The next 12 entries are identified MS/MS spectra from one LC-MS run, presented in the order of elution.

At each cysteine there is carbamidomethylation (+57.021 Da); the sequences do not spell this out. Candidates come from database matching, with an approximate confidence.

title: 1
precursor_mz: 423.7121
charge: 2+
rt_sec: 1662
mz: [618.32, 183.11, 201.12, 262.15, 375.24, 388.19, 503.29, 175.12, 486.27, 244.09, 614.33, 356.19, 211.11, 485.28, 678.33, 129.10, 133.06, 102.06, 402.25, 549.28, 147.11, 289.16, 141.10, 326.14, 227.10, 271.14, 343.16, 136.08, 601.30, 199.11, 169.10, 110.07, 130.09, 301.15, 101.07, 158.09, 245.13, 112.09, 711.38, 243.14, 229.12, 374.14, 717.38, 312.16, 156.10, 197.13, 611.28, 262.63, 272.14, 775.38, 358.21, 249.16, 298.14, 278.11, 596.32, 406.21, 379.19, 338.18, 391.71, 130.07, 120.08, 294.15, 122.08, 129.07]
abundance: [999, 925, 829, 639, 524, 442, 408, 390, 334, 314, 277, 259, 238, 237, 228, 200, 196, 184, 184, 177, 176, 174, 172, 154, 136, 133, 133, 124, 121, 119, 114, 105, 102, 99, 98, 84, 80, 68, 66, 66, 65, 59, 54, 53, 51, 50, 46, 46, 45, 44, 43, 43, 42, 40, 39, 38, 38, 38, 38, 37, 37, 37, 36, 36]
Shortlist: {"APEM[+15.9949]LGGR": "confident"}
Elemental formula: C34H59N11O12S
Intensity explained: 29%
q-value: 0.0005
Marked peaks:
immonium E 102.06
immonium R-NH3 112.09
a2 141.10
y1-NH3 158.09
b2 169.10
y1 175.12
y3-NH3 272.14
y3 289.16
b3 298.14
y7-CH4SO^2 356.19
y7-H2O^2 379.19
y7^2 388.19
precursor-CH4SO^2 391.71
y4 402.25
y5-CH4SO 485.28
y5 549.28
y6-CH4SO 614.33
y6 678.33
y7-CH4SO 711.38
y7 775.38

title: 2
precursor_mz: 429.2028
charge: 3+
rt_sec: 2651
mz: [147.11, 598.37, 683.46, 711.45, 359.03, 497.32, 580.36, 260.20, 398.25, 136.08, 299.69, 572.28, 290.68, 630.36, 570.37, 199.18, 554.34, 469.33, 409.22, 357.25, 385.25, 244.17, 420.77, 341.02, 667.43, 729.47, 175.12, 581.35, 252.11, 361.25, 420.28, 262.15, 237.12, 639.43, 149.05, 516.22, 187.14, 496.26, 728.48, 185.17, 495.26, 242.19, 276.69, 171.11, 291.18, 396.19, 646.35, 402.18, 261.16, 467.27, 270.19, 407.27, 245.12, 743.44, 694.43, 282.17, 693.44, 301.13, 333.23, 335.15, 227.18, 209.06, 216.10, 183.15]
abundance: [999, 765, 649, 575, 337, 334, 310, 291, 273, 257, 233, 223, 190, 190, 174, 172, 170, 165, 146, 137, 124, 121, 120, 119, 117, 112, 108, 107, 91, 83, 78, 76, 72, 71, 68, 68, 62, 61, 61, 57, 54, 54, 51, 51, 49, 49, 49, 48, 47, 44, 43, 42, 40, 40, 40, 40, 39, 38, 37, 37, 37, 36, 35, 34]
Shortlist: {"TYHNPTYFSR": "probable"}
Elemental formula: C59H80N16O17
Intensity explained: 11%
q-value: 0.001
Marked peaks:
immonium Y 136.08
y1 175.12
a2 237.12
y2-NH3 245.12
y2 262.15
b3 402.18
y3 409.22
b4 516.22
y4 572.28

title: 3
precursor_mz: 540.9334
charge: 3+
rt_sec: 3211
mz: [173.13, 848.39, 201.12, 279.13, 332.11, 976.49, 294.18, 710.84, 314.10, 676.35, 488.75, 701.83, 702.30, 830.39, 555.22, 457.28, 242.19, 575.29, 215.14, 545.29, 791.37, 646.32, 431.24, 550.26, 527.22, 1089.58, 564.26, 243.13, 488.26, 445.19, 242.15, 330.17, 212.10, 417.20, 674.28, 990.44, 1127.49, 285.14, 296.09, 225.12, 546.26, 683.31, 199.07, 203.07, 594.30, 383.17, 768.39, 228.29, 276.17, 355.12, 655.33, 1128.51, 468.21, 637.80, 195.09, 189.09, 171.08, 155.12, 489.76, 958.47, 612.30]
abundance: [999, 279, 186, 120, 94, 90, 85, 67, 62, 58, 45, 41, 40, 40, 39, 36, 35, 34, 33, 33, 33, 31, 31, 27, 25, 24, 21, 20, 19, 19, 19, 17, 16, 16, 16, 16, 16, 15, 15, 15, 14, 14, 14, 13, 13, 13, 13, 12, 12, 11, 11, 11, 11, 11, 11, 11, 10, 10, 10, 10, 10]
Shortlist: {"SLESDLKGDTSGHFK": "confident"}
Elemental formula: C69H109N19O26
Intensity explained: 82%
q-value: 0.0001
Marked peaks:
internal-TS-H2O 171.08
a2 173.13
internal-TS 189.09
internal-GH 195.09
b2 201.12
internal-SD 203.07
internal-LE-CO 215.14
internal-LE-H2O 225.12
internal-LK 242.19
internal-LE 243.13
y2-H2O 276.17
internal-HF 285.14
y2 294.18
internal-ESD-H2O 314.10
b3 330.17
internal-ESD 332.11
internal-TSGH 383.17
b4 417.20
y3 431.24
internal-LESD 445.19
y4 488.26
y9^2 488.75
y10^2 545.29
y5 575.29
y11-NH3^2 594.30
y12-NH3^2 637.80
y12^2 646.32
y6 676.35
y13-H2O^2 701.83
y13^2 710.84
y7 791.37
y8-H2O 830.39
y8 848.39
y9-H2O 958.47
y9 976.49
y10 1089.58

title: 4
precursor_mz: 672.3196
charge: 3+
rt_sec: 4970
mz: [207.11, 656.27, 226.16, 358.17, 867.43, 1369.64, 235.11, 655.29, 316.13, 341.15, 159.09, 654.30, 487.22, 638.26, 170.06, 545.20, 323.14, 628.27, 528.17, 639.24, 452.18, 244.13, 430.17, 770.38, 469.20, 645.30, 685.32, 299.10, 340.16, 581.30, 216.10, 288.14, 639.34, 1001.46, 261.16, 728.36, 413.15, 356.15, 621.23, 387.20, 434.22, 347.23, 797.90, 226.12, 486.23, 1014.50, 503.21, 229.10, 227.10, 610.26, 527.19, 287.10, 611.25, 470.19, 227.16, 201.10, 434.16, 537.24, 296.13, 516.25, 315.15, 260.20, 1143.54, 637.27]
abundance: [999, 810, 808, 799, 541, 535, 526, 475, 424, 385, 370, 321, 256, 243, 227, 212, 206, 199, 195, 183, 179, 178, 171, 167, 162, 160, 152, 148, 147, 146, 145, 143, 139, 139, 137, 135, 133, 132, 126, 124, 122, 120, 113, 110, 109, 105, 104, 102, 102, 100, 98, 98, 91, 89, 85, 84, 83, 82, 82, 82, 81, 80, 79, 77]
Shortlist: {"YAADPKPEEFPMYESLK": "confident"}
Elemental formula: C93H135N19O29S
Intensity explained: 32%
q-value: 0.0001
Marked peaks:
a2 207.11
b2 235.11
y2 260.20
b3-H2O 288.14
y3 347.23
internal-PEE 356.15
y7^2 434.22
internal-PEEF 503.21
internal-PKPEE 581.30
y5 639.34
y11^2 685.32
internal-PKPEEF 728.36
y6 770.38
y13^2 797.90
y7 867.43
b9 1001.46
y8 1014.50
y9 1143.54
y11 1369.64

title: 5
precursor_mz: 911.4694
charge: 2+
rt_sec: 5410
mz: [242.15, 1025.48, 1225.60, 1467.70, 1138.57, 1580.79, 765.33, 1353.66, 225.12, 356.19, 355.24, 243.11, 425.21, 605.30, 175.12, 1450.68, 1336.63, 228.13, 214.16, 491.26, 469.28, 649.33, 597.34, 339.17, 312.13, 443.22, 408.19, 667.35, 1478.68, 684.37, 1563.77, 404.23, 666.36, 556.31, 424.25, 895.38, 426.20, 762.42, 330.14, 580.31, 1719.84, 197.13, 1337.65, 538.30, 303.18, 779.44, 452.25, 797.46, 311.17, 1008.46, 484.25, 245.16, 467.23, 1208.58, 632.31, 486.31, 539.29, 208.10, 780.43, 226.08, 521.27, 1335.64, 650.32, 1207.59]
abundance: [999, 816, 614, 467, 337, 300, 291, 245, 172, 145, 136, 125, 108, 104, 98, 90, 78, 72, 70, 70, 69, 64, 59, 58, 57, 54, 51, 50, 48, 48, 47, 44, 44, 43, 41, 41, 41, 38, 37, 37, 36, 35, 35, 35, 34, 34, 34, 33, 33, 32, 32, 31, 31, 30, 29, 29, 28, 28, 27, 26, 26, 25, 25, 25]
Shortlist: {"LQINQSIIFCNSTQR": "confident"}
Elemental formula: C77H128N24O25S
Intensity explained: 87%
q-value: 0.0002
Marked peaks:
y1 175.12
a2 214.16
b2-NH3 225.12
internal-IN 228.13
b2 242.15
internal-NQ 243.11
y2 303.18
internal-NQS-H2O 312.13
internal-NQS 330.14
b3 355.24
internal-QIN 356.19
y3 404.23
internal-INQS 443.22
b4-NH3 452.25
b4 469.28
internal-QINQ 484.25
y4 491.26
b5-NH3 580.31
b5 597.34
y5 605.30
b6-H2O 666.36
b6-NH3 667.35
b6 684.37
y6 765.33
b7-H2O 779.44
b7-NH3 780.43
b7 797.46
y7-NH3 895.38
y8-NH3 1008.46
y8 1025.48
y9 1138.57
y10-H2O 1207.59
y10-NH3 1208.58
y10 1225.60
y11-NH3 1336.63
y11 1353.66
y12-NH3 1450.68
y12 1467.70
y13-NH3 1563.77
y13 1580.79

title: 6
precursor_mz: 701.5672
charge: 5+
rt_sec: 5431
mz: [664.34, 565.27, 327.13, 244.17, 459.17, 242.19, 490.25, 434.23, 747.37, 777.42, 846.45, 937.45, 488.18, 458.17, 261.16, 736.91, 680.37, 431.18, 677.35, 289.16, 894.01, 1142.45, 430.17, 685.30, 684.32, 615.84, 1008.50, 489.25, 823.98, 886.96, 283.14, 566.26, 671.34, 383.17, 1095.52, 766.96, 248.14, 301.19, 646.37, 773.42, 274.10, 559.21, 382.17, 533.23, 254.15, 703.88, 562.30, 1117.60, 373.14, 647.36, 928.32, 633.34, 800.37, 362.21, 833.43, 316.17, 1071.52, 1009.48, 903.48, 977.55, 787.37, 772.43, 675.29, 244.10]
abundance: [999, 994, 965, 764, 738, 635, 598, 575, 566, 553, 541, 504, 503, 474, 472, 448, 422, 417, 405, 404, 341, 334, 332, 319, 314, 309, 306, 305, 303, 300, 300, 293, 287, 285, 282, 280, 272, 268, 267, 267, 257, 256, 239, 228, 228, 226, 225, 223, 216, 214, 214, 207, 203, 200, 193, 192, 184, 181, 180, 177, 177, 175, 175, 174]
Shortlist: {"LKPAFIKPHGTVTAANASFLTDGASACLVMSEAK": "probable"}
Elemental formula: C155H251N41O47S2
Intensity explained: 27%
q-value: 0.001
Marked peaks:
b2 242.19
internal-DGA 244.10
internal-FLT 362.21
y4 434.23
y5 565.27
y6 664.34
b15^2 766.96
y7 777.42
b16^2 823.98
b18-H2O^2 894.01
y8 937.45
y9 1008.50
y10 1095.52

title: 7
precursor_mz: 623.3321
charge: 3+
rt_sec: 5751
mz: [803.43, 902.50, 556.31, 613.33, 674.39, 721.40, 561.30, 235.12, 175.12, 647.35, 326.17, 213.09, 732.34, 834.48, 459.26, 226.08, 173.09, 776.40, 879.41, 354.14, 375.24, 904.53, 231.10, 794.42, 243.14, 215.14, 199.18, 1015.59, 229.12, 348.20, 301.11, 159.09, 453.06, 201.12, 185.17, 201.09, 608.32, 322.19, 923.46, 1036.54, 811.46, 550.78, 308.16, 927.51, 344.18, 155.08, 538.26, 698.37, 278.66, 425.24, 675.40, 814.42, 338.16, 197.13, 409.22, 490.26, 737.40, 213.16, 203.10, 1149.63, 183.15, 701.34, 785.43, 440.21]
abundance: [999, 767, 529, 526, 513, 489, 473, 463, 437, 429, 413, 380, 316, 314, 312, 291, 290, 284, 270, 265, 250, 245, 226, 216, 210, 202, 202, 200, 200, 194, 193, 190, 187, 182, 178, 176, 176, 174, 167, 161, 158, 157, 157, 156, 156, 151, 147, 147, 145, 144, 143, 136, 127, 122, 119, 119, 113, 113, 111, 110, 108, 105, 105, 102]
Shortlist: {"ENQLPHLLFYGPPGTGK": "probable"}
Elemental formula: C87H130N22O24
Intensity explained: 23%
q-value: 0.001
Marked peaks:
y4-NH3^2 173.09
b2-H2O 226.08
y6^2 278.66
internal-LPH 348.20
b3-H2O 354.14
y5 459.26
y6 556.31
y7 613.33
b6-H2O 701.34
y8 776.40
b7-H2O 814.42
y9 923.46
b8-H2O 927.51
y10 1036.54
y11 1149.63

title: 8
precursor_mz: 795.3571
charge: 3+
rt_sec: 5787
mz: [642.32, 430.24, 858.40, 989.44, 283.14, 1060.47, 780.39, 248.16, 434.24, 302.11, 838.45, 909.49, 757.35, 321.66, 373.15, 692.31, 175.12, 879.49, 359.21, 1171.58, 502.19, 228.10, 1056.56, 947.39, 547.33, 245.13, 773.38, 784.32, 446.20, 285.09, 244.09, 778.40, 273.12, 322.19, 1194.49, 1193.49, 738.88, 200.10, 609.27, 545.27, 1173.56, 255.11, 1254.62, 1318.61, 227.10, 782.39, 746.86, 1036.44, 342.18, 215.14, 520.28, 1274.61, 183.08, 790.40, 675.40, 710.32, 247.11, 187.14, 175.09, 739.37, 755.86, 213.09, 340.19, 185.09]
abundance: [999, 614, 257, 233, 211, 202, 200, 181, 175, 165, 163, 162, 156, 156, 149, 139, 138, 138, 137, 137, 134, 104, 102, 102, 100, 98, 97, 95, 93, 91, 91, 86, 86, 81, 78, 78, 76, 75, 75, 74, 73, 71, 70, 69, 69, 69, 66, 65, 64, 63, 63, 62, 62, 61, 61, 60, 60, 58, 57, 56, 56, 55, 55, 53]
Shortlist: {"WDAEPGQYYTLAMTDPDAPSR": "confident"}
Elemental formula: C105H150N26O36S
Intensity explained: 60%
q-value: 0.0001
Marked peaks:
y1 175.12
internal-PS 185.09
internal-TL-CO 187.14
internal-DP 213.09
internal-TL 215.14
internal-EP 227.10
y2-NH3 245.13
internal-PGQ 283.14
b2 302.11
y6^2 321.66
y3-NH3 342.18
y3 359.21
b3 373.15
y4 430.24
internal-PGQY 446.20
b4 502.19
y5 545.27
internal-PGQYY 609.27
y6 642.32
internal-PGQYYT 710.32
y7 757.35
b7 784.32
y8 858.40
b8 947.39
y9 989.44
y10 1060.47
y11 1173.56
b10-H2O 1193.49
b10-H2O+i 1194.49
y12 1274.61

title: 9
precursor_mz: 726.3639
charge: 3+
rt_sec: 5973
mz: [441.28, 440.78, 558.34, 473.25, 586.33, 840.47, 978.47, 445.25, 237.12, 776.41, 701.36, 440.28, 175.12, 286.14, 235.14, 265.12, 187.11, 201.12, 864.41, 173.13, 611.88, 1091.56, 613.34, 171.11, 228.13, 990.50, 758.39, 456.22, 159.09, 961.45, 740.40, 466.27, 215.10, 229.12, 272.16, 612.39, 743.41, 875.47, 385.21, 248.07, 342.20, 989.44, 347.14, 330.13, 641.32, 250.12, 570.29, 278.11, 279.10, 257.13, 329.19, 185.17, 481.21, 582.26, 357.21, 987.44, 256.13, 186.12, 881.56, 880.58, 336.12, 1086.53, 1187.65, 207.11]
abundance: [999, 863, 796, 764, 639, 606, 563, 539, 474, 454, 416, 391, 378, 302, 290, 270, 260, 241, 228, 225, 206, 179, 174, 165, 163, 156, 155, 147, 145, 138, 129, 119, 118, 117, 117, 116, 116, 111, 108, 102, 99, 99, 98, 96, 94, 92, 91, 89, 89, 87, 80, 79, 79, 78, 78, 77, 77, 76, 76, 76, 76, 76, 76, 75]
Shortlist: {"GIDVQQVSCVINYDLPSNR": "confident"}
Elemental formula: C92H149N27O32S
Intensity explained: 32%
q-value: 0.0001
Marked peaks:
b2 171.11
y1 175.12
y4^2 237.12
b3 286.14
a4 357.21
b4 385.21
y4-NH3 456.22
y4 473.25
y5 586.33
b6 641.32
y6 701.36
b7 740.40
y8-NH3 961.45
y8 978.47
b10 1086.53
y9 1091.56

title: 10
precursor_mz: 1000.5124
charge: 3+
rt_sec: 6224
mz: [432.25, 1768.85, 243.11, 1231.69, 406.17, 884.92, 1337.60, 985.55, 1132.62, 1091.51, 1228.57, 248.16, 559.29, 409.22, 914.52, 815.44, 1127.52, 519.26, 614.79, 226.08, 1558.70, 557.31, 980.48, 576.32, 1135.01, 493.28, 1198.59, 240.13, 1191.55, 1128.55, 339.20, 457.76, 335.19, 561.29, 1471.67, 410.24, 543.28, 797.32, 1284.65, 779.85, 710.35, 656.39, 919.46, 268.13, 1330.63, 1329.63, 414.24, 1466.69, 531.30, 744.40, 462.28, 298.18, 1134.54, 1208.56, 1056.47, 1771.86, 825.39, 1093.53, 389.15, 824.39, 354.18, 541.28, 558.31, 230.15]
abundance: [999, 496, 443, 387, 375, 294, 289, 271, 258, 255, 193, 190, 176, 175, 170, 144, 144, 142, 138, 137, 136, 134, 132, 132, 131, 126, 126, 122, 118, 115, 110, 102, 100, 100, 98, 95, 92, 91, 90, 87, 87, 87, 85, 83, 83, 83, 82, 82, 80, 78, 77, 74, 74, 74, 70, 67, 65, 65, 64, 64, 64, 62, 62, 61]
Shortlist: {"KIGYNPAAVAFVPISGWHGDNMLEPSTK": "confident"}
Elemental formula: C137H207N35O39S
Intensity explained: 62%
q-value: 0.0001
Marked peaks:
y2-H2O 230.15
internal-PAA 240.13
y2 248.16
internal-PIS 298.18
y3 335.19
internal-PAAV 339.20
internal-NPAA 354.18
y4-H2O 414.24
y4 432.25
b9^2 457.76
b4 462.28
b10^2 493.28
internal-PISGW 541.28
y5-H2O 543.28
internal-PAAVAF 557.31
b5-H2O 558.31
b5-NH3 559.29
y5 561.29
b5 576.32
y11^2 614.79
b7 744.40
y14^2 779.85
b8 815.44
y16^2 884.92
b9 914.52
y8 919.46
b10 985.55
y10 1091.51
b11 1132.62
y11 1228.57
b12 1231.69
b24^2 1284.65
y13 1471.67
y14 1558.70
y16 1768.85

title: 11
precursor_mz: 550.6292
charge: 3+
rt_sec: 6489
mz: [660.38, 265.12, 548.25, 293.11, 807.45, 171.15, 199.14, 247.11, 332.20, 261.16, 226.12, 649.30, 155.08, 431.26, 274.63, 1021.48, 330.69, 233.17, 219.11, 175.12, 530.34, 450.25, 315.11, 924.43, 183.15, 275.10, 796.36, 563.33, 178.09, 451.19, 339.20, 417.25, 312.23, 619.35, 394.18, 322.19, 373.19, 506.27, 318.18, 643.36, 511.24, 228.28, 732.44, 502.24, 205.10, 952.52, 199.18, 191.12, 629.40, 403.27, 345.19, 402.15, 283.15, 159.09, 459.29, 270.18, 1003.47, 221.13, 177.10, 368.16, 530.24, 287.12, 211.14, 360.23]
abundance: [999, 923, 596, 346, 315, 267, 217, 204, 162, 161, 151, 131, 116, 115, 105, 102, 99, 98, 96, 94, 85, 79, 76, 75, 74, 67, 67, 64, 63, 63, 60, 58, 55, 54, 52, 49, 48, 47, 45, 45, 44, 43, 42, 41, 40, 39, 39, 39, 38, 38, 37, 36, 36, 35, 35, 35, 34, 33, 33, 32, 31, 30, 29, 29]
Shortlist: {"VVLFAVPGAFTPGCSK": "confident"}
Elemental formula: C77H120N18O20S
Intensity explained: 37%
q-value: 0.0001
Marked peaks:
a2 171.15
b2 199.14
internal-PGA 226.12
y5^2 274.63
b3 312.23
internal-PGC 315.11
internal-FAV 318.18
internal-LFA 332.20
internal-VLF 360.23
internal-PGAF 373.19
y3 394.18
internal-PGCS 402.15
internal-VLFA 431.26
y4 451.19
b4 459.29
y10-H2O^2 502.24
y10^2 511.24
y5-H2O 530.24
b5 530.34
y5 548.25
b6 629.40
y6 649.30
y7 796.36
y9 924.43
y10-H2O 1003.47
y10 1021.48

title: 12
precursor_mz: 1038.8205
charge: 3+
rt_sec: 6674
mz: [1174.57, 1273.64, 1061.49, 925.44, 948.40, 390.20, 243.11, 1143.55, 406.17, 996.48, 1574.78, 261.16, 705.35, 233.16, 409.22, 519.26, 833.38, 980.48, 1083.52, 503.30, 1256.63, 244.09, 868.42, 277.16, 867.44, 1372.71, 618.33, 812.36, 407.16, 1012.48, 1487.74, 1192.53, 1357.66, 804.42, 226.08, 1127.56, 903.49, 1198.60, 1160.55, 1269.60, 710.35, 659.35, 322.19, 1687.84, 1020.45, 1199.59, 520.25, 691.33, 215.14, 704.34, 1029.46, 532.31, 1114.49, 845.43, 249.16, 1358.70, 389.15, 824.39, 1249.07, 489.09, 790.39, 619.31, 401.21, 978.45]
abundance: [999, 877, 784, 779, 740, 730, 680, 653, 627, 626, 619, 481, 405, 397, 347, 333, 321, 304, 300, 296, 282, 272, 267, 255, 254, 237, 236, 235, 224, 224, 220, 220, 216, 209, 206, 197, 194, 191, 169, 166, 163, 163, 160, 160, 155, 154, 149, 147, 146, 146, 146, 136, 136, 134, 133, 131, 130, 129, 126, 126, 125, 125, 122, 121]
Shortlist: {"TDPPQCLSLAWSTDGQTLFAGYSDNTIR": "probable"}
Elemental formula: C135H204N36O47S
Intensity explained: 24%
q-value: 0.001
Marked peaks:
y4 503.30
y5 618.33
y6 705.35
b7 812.36
y7 868.42
y8 925.44
y9 996.48
b9 1012.48
b10 1083.52
y10 1143.55
y22-H2O^2 1199.59
y11 1256.63
b11 1269.60

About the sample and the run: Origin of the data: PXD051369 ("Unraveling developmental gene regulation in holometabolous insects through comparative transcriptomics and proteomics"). Species of origin: Bombyx mori. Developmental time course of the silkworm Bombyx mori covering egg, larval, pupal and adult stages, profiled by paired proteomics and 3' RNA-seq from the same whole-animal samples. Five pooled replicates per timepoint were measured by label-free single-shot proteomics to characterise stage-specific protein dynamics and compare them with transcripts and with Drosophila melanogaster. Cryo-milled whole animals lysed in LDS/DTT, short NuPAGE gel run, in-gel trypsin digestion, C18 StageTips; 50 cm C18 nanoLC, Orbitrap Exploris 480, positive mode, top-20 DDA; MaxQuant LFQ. The sample: material: whole animal; time: egg, freshly laid (white); stage: egg. Digestion was done with trypsin. The instrument was Orbitrap Exploris 480, and the fragmentation method was HCD.